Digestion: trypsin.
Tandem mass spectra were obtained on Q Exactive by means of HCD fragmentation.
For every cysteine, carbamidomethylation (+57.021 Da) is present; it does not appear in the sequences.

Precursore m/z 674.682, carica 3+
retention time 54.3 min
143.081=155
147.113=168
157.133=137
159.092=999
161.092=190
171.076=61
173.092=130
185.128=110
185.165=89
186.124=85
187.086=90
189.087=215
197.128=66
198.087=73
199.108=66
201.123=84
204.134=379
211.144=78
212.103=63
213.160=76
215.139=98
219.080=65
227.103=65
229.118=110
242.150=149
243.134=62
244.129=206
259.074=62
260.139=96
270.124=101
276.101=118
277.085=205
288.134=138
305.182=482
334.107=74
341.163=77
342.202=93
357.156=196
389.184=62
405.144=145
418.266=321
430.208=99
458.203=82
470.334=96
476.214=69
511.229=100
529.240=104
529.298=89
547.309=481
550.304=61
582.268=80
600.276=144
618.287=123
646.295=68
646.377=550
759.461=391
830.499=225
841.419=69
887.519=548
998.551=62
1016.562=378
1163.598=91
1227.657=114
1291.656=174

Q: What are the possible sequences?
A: STWTAAIGAM(+15.99)EGALVELTGK (99%)

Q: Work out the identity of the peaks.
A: 143.081 (int. AA), 147.113 (y1), 157.133 (int. AI-CO), 159.092 (imm(W)), 161.092 (a2), 171.076 (b2-H2O), 173.092 (int. TA), 185.128 (int. AI), 185.165 (int. LV-CO), 186.124 (y2-H2O), 189.087 (b2), 197.128 (int. LT-H2O), 201.123 (y4-NH3^2+), 204.134 (y2), 213.160 (int. LV), 215.139 (int. LT), 219.080 (int. AM(+15.99)), 229.118 (int. VE), 242.150 (int. AIG), 243.134 (int. EL), 244.129 (int. TAA), 259.074 (int. M(+15.99)E-H2O), 260.139 (int. TW-CO), 270.124 (int. TW-H2O), 276.101 (int. GAM(+15.99)), 277.085 (int. M(+15.99)E), 288.134 (int. TW), 305.182 (y3), 334.107 (int. M(+15.99)EG), 342.202 (int. LVE), 357.156 (b3-H2O), 389.184 (int. TWT), 405.144 (int. GAM(+15.99)E), 418.266 (y4), 430.208 (int. WTAA), 458.203 (b4-H2O), 476.214 (b4), 529.240 (b5-H2O), 529.298 (y5-H2O), 547.309 (y5), 600.276 (b6-H2O), 618.287 (b6), 646.377 (y6), 759.461 (y7), 830.499 (y8), 841.419 (b9-H2O), 887.519 (y9), 998.551 (y10-H2O), 1016.562 (y10), 1163.598 (y11), 1227.657 (y13-CH4SO), 1291.656 (y13)

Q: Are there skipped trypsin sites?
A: Missed sites: 0.

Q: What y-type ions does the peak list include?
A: y1, y2, y3, y4, y5, y6, y7, y8, y9, y10, y11 and y13.

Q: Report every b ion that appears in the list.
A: b2, b4 and b6.